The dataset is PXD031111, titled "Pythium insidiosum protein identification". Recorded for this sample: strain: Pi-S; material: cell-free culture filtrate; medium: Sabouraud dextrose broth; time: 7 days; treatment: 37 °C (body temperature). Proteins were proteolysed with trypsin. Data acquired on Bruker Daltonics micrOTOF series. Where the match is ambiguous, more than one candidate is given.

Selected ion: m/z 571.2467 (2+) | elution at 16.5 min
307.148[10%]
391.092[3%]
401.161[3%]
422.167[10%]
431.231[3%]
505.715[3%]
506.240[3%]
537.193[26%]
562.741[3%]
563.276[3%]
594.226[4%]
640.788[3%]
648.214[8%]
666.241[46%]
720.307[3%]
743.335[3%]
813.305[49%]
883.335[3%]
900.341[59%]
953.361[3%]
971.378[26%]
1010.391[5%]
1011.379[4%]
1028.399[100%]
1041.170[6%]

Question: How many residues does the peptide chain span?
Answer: 10 residues long.

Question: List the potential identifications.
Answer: LGASFEDDC(cam)K
ID confidence: very high
Other contenders: none found

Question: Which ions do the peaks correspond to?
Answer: y2 +C(cam)K = 307.15, y3 +D = 422.17, y4 +D = 537.19, y5 +E = 666.24, y6 +F = 813.31, y7 +S = 900.34, y8 +A = 971.38, y9 +G = 1028.40, b7 = 720.31, y8-H2O = 953.36, y9-H2O = 1010.39, y9-NH3 = 1011.38, parent-NH3++ = 562.74, internal-DDC(cam) = 391.09

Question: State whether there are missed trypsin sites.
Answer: The peptide contains none.

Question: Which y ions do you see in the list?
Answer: y2, y3, y4, y5, y6, y7, y8 and y9.

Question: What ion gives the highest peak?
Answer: The peak at m/z 1028.399 is the ion y9, which here means the last 9 residues (GASFEDDCK), charge 1+.